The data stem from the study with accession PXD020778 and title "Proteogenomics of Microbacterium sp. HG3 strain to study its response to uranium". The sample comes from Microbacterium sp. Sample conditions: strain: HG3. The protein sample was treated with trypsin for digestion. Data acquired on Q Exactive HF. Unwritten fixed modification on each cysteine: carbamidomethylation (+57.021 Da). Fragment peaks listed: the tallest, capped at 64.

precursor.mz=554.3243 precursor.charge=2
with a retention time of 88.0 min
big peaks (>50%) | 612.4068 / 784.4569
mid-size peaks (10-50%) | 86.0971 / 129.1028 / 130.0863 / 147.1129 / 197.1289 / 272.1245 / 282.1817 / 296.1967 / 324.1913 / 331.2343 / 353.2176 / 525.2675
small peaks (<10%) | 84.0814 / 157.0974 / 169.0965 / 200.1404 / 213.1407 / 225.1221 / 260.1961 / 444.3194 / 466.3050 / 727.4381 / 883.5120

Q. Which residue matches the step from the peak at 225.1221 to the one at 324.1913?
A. Observed 99.0692, residue mass 99.0684, matched to valine (V).

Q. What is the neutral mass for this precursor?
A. Result 1106.634 Da; calc: (m/z − 1.00728) × 2.

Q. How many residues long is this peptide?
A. Length: 11 residues.

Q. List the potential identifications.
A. [Gln->pyro-Glu]-QLVGDPALAIK
Reliability: 99%

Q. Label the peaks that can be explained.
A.
- y1, 147.1129
- y2, 260.1961
- y3, 331.2343
- y4, 444.3194
- y6, 612.4068
- y7, 727.4381
- y8, 784.4569
- b2, 225.1221
- b3, 324.1913
- y1-H2O, 129.1028
- y1-NH3, 130.0863
- a2, 197.1289
- a3, 296.1967
- VG internal, 157.0974
- PA internal, 169.0965
- VGD internal, 272.1245
- PAL internal, 282.1817
- PALA internal, 353.2176
- PALAI internal, 466.3050
- imm(K-NH3), 84.0814
- imm(L/I), 86.0971

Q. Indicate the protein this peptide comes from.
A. Universal stress protein (F6W70_11805, A0AAD3X110, Microbacterium maritypicum), residues 107 to 117; the same sequence is also encoded elsewhere (other genes: 1).

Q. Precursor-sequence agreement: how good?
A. The m/z should be 554.3241 in theory, so the error is +0.4 ppm.

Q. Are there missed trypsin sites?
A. It has none.